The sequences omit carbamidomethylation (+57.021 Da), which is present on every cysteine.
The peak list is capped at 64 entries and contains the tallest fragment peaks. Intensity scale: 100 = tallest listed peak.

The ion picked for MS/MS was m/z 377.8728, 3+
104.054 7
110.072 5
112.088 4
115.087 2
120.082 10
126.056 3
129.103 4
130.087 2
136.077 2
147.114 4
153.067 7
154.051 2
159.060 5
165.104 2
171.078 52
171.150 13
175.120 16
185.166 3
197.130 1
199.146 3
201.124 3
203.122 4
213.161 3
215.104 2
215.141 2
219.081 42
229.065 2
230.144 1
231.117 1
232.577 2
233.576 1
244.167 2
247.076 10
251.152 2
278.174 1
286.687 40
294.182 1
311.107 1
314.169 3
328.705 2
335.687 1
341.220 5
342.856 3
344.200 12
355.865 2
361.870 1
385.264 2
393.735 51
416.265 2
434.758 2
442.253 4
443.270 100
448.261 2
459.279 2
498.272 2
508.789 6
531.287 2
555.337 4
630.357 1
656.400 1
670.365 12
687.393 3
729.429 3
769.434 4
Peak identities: 443.270 (y7(2+)), 393.735 (y6(2+)), 219.081 (a2), 286.687 (y4(2+)), 175.120 (y1), 171.150 (int. VV-28), 670.365 (y5-17), 344.200 (y5(2+)), 247.076 (b2), 104.054 (imm(M)), 508.789 (y8(2+)), 112.088 (imm(R-17)), 442.253 (y3-17), 769.434 (y6-17), 203.122 (int. MV-28), 555.337 (y4-17), 199.146 (int. VV), 687.393 (y5), 229.065 (b2-18), 215.104 (int. VD), 434.758 (y7-17(2+)), 459.279 (y3), 278.174 (y4-17(2+)), 335.687 (y5-17(2+)), 231.117 (int. MV), 230.144 (y3(2+))
Shortlist: {"DMVVDIQRR": "99%"}
Elemental formula: C46H82N16O15S | Share of listed intensity explained: 70% | Bond coverage: 7 of 8 | Protein match: Nuclear migration protein nudC (NUDC, Q9Y266) | Location: 197-205 | Organism: Homo sapiens

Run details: Sample species: Homo sapiens. Recorded for this sample: material: cell line; strain: TYKNU. Proteolysis: trypsin. The spectra were recorded with HCD fragmentation.